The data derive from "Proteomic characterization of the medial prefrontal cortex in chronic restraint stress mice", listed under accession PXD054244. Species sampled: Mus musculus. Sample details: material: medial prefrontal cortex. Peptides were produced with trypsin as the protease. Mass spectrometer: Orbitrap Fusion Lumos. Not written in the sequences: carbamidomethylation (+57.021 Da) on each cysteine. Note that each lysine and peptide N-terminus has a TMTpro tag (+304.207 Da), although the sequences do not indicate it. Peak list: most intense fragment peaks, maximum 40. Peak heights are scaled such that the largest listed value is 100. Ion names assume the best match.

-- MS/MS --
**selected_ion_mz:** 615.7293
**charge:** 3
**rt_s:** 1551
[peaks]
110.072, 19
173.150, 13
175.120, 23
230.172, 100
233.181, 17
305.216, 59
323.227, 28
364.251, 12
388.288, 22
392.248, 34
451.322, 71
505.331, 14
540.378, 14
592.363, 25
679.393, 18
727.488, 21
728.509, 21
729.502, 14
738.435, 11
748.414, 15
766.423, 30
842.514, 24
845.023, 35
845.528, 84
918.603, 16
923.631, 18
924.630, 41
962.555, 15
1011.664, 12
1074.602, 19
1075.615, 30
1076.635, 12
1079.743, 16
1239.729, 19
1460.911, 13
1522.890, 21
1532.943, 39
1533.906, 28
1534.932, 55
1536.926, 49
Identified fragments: y1 (451.32), y4 (1079.74), y4²⁺ (540.38), b1 (392.25), b2 (505.33), b3 (592.36), b4 (679.39), b5 (766.42), b7 (962.56), b5-H2O (748.41), a1 (364.25), a5 (738.44), cleaved tag (305.22)
Potential peptides:
- SLSSSPVKK, 99%
Species: Mus musculus
Measured neutral mass: 1844.166 Da